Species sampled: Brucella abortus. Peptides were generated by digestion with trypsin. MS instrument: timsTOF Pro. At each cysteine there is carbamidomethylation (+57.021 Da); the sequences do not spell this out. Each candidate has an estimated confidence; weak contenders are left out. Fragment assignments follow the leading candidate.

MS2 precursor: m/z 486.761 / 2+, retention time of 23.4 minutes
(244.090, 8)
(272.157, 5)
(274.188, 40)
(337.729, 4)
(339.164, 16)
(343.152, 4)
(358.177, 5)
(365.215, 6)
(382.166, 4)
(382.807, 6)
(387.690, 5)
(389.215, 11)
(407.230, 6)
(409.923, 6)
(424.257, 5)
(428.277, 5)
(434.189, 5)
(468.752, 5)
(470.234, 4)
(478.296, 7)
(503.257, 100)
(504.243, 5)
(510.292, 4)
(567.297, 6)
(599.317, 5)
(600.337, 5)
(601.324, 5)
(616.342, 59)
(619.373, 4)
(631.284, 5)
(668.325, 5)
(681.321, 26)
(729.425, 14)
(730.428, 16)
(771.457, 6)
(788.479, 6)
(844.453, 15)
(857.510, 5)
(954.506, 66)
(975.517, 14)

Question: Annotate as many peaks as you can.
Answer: 244.09 is b2 | 274.19 is y2 | 339.16 is b3-H2O | 365.22 is y6++ | 389.22 is y3 | 503.26 is y4 | 599.32 is y5-NH3 | 616.34 is y5 | 681.32 is b6-H2O | 729.43 is y6 | 844.45 is y7

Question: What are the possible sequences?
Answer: QDLINDVR
Match probability: 99%

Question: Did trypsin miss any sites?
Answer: Zero missed sites.

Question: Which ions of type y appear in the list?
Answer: y2, y3, y4, y5, y6 and y7.

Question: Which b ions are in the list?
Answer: b2.

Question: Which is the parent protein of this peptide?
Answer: Sensory box/GGDEF domain/EAL domain protein (BruAb1_0503, Q57EP0), residues 811 to 818.